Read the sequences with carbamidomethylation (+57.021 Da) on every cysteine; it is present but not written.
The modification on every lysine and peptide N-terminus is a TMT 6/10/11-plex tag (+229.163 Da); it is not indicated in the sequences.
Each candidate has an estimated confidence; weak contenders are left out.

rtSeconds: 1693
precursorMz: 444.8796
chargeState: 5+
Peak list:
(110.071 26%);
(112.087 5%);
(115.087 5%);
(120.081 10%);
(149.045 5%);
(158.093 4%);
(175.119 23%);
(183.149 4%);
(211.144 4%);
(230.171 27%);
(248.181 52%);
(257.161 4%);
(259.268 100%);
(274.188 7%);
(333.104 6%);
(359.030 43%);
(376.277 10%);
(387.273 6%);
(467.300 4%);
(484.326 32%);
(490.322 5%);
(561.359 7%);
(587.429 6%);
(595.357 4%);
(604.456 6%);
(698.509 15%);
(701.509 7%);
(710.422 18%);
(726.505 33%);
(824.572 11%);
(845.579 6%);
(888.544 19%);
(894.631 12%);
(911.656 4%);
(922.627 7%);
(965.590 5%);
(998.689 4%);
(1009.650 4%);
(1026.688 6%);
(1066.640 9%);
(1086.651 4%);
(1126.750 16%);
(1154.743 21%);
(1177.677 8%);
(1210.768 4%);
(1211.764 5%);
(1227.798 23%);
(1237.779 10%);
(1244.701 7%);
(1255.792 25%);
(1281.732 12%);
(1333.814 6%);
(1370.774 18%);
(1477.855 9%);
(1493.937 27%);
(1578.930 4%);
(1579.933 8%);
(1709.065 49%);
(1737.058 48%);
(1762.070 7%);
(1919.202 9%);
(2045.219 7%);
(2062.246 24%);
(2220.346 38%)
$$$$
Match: KRPVSQTVRPEPIVR - firm
Formula: C93[13C]8H176N28[15N]2O25 | Share of listed intensity explained: 48% | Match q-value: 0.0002 | Protein match: Protein-glutamate methylesterase/protein-glutamine glutaminase (cheB, Q05522) | Position in protein: 135-149 | Species: Bacillus subtilis | Residues the ladder does not order: P3-V4, V8-R9, P10-E11
Peak labels:
  1709.065 a11
  1737.058 b11
  726.505 b2-NH3
  484.326 y4
  230.171 tag ion
  1493.937 b9-NH3
  1255.792 b7
  1227.798 a7
  175.119 y1
  1154.743 b6
  710.422 y6
  1126.750 a6
  1281.732 y11
  1237.779 b7-H2O
  1066.640 y9
  1477.855 y13
  1177.677 y10-NH3
  922.627 b4-NH3
  274.188 y2
  1026.688 b5
  387.273 y3
  587.429 b1
  965.590 y8
  112.087 R-NH3 immonium
  158.093 y1-NH3
  257.161 y2-NH3
  998.689 a5
  1009.650 b5-NH3
  595.357 y5-H2O
  467.300 y4-NH3

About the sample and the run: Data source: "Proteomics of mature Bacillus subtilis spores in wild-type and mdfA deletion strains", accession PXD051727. Taxonomy: Bacillus subtilis PY79. The sample: strain: PY79; material: mature spores; extract: high pH reversed-phase peptide fraction; fraction: 8. The digestion used trypsin. Instrument | Orbitrap Fusion.